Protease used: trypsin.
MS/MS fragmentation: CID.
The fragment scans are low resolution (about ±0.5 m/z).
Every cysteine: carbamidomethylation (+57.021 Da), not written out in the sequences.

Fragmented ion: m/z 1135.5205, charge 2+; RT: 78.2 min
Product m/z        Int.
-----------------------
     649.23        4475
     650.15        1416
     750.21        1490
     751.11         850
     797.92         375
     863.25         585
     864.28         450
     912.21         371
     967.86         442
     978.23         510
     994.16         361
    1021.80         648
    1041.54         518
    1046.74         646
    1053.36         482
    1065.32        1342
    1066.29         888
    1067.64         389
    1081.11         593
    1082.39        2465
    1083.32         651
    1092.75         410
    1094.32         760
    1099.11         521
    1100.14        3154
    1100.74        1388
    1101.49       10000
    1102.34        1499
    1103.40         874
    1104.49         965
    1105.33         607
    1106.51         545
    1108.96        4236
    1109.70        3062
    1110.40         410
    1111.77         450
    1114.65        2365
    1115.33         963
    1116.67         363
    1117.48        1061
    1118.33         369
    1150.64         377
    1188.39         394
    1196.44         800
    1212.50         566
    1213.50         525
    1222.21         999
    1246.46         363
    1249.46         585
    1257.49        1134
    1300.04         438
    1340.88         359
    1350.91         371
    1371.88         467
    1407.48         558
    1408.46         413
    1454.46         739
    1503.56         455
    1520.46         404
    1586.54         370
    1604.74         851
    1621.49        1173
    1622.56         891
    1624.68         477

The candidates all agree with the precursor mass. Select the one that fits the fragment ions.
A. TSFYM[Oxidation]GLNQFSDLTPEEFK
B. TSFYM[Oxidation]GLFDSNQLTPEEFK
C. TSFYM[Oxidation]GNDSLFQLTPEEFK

A, which is TSFYM[Oxidation]GLNQFSDLTPEEFK. Match counts for b and y ions: 14 for A, 11 for B and 9 for C.

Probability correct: 99%
Peak assignments: 649.23 = y5, 750.21 = y6, 650.15 = y5 13C, 1065.32 = y9, 1621.49 = b14, 1622.56 = b14 13C, 1066.29 = y9 13C, 1604.74 = b14-NH3, 751.11 = y6 13C, 1454.46 = y12, 863.25 = y7, 1212.50 = y10, 1407.48 = b12, 1213.50 = y10 13C, 978.23 = y8, 1624.68 = y14, 1503.56 = b13-NH3, 967.86 = y16++, 1408.46 = b12 13C, 1520.46 = b13, 1188.39 = b10-NH3, 912.21 = b8-H2O